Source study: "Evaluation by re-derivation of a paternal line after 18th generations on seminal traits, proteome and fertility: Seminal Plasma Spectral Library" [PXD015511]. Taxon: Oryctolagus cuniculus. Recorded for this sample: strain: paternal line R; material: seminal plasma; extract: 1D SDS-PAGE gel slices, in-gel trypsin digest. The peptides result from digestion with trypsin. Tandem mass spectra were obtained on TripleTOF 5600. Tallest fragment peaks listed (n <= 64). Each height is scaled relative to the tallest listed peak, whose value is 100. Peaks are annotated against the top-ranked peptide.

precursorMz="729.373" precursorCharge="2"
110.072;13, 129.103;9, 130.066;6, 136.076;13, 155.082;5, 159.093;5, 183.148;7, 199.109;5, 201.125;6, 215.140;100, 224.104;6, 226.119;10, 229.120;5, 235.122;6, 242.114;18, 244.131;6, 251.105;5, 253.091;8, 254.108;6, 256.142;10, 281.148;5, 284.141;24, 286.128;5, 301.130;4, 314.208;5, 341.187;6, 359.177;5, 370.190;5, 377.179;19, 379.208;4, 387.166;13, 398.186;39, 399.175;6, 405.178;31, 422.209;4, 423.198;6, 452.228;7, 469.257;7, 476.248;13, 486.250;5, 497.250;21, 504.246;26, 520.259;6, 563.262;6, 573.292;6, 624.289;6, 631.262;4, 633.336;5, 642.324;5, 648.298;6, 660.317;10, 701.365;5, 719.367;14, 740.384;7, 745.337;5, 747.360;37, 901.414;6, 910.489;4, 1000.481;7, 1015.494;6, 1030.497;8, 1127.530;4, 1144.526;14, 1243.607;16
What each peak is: 215.14 = y2 | 314.21 = y3 | 244.13 = b2 | 341.19 = b3 | 648.30 = b6 | 747.36 = b7 | 1030.50 = b9 | 1144.53 = b10 | 1243.61 = b11 | 226.12 = b2-H2O | 631.26 = b6-NH3 | 1127.53 = b10-NH3 | 719.37 = a7 | 224.10 = PGS-H2O internal | 242.11 = PGS internal | 405.18 = PGSY internal | 497.25 = VPWN internal | 504.25 = PGSYV internal | 136.08 = imm. Y | 159.09 = imm. W
Interpretation: DKPGSYVPWNVPV, 99%
Formula: C69H100N16O19
Calculated monoisotopic mass: 1456.7351 Da
Matched intensity: 50%
Bond coverage: 7 of 12
Protein: Aldehyde oxidase 1 (AOX1, P80456)
Residues: 1322-1334
Order taken from the database: D1-K2, G4-Y6, P8-W9, P12-V13